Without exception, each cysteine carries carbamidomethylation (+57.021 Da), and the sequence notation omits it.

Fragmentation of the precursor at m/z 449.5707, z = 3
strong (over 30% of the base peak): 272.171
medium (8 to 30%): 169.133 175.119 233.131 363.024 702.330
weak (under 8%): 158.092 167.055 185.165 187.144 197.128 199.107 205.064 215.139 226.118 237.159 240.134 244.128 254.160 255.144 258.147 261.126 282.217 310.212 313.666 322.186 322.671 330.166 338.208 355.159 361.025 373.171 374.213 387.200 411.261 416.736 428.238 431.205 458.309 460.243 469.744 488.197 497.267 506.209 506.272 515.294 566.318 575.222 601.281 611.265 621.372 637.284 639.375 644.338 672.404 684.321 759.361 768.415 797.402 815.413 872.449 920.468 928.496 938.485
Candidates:
  M[Oxidation]LLTLDEKDPR: 99%
Modified residues: oxidation on M1
Molecular formula: C57H99N15O20S
Explained intensity: 65%
Bond coverage: 9 of 10
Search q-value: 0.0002
Neutral mass: 1345.690 Da
What each peak is: 175.119 [y1] | 272.171 [y2] | 387.200 [y3] | 515.294 [y4] | 258.147 [y4^2] | 644.338 [y5] | 322.671 [y5^2] | 759.361 [y6] | 872.449 [y7] | 261.126 [b2] | 374.213 [b3] | 158.092 [y1-17] | 254.160 [y2-18] | 255.144 [y2-17] | 313.666 [y5-18^2] | 197.128 [b2-64] | 310.212 [b3-64] | 411.261 [b4-64] | 639.375 [b6-64] | 768.415 [b7-64] | 233.131 [a2] | 428.238 [precursor-64^3] | 187.144 [internal-LT-28] | 215.139 [internal-LT] | 244.128 [internal-KD] | 330.166 [internal-TLD] | 355.159 [internal-DEK-18] | 373.171 [internal-DEK] | 488.197 [internal-DEKD]

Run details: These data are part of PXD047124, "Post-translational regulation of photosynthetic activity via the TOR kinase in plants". The sample was taken from Nicotiana benthamiana. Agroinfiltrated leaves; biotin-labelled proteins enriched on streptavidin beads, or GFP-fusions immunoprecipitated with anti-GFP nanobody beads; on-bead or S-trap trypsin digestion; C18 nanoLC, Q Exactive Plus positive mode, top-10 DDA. Conditions of this sample: material: leaf; treatment: biotin labelling; time: 30 min; extract: streptavidin enrichment of biotinylated proteins. Cleaved with trypsin. The peptide ions were fragmented by HCD.